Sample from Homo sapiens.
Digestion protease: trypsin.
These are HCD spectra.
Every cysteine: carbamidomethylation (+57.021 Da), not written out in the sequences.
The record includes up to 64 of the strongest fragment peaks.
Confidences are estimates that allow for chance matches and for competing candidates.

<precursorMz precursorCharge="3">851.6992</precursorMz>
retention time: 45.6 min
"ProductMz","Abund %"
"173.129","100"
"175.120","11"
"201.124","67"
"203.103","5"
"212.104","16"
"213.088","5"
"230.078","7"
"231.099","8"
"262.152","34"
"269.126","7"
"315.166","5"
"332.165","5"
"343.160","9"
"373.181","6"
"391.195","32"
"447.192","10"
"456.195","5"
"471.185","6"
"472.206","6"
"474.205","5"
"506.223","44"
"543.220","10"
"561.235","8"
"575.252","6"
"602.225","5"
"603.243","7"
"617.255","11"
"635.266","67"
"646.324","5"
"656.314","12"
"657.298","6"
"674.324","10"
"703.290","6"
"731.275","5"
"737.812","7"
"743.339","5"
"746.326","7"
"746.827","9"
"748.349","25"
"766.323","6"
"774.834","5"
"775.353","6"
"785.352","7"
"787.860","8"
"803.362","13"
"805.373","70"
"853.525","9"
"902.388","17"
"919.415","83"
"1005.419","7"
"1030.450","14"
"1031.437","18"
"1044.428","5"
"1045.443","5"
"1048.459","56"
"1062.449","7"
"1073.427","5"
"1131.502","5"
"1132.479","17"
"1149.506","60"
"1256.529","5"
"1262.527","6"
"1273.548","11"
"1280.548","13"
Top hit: TVMDGGLESDGPNMTENGLEDESR, probability 99%
Modified residues: none | Calculated monoisotopic mass: 2552.0643 Da | Precursor error: +4.5 ppm | From protein: RNA-binding protein FXR2 (FXR2, P51116) | Protein's organism: Homo sapiens
Annotated peaks: 173.129 (a(2)+) | 175.120 (y(1)+) | 201.124 (b(2)+) | 203.103 (int. TE-CO) | 212.104 (int. PN) | 213.088 (int. TE-H2O) | 230.078 (int. DGG) | 231.099 (int. TE) | 262.152 (y(2)+) | 269.126 (int. GPN) | 332.165 (b(3)+) | 343.160 (int. DGGL) | 373.181 (y(3)-H2O+) | 391.195 (y(3)+) | 447.192 (b(4)+) | 506.223 (y(4)+) | 543.220 (b(6)-H2O+) | 561.235 (b(6)+) | 575.252 (y(10)++) | 617.255 (y(5)-H2O+) | 635.266 (y(5)+) | 646.324 (a(7)+) | 656.314 (b(7)-H2O+) | 674.324 (b(7)+) | 737.812 (y(13)-NH3++) | 746.326 (y(13)++) | 746.827 (y(13)++ M+1) | 748.349 (y(6)+) | 766.323 (y(14)-NH3++) | 774.834 (y(14)++) | 785.352 (b(8)-H2O+) | 803.362 (b(8)+) | 805.373 (y(7)+) | 902.388 (y(8)-NH3+) | 919.415 (y(8)+) | 1005.419 (b(10)+) | 1030.450 (y(9)-H2O+) | 1031.437 (y(9)-NH3+) | 1044.428 (b(11)-H2O+) | 1045.443 (y(20)-NH3++) | 1048.459 (y(9)+) | 1062.449 (b(11)+) | 1131.502 (y(10)-H2O+) | 1132.479 (y(10)-NH3+) | 1149.506 (y(10)+) | 1262.527 (y(11)-H2O+) | 1273.548 (b(13)+) | 1280.548 (y(11)+)